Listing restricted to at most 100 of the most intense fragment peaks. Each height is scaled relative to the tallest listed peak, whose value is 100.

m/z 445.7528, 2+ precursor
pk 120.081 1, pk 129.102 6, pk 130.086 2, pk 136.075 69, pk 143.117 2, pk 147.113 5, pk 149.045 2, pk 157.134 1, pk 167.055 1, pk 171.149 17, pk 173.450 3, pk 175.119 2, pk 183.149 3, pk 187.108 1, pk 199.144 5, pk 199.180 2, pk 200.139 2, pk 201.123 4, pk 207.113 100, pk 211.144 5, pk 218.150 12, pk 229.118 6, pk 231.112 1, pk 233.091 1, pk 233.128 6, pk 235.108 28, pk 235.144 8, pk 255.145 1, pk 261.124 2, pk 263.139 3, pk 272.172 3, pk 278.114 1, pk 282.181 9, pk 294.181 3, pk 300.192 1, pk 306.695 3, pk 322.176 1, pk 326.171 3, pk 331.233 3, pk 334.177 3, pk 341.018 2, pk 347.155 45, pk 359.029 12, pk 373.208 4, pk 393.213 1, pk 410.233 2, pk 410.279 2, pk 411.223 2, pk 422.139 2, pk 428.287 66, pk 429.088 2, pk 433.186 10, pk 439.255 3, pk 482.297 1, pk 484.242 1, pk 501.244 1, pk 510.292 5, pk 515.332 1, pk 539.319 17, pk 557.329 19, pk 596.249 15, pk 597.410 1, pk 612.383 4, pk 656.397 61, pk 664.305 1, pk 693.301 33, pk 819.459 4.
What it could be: {"AYVEPLAK": 0.99}
Modifications: none; Calculated monoisotopic mass: 889.4909 Da; Precursor mass error: +0.1 ppm; Backbone bonds with an ion: 7 of 7; Order not shown by the fragments: none
Fragment assignments: 207.113 is a2+; 136.075 is immonium Y; 428.287 is y4+; 656.397 is y6+; 235.108 is b2+; 557.329 is y5+; 539.319 is y5-H2O+; 218.150 is y2+; 282.181 is int. PLA; 235.144 is int. YV-CO; 229.118 is int. VE; 129.102 is y1-H2O+; 211.144 is int. PL; 147.113 is y1+; 819.459 is y7+; 201.123 is y2-NH3+; 326.171 is int. VEP; 183.149 is int. PL-CO; 263.139 is int. YV; 331.233 is y3+; 439.255 is int. VEPL; 334.177 is b3+; 200.139 is y2-H2O+; 130.086 is y1-NH3+; 410.233 is y7++; 410.279 is y4-H2O+; 411.223 is int. EPLA

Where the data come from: Conditions of this sample: material: cell lysate; treatment: vehicle (DMSO); time: 4 h. The peptides come from proteins digested with trypsin. Spectra from Orbitrap Fusion.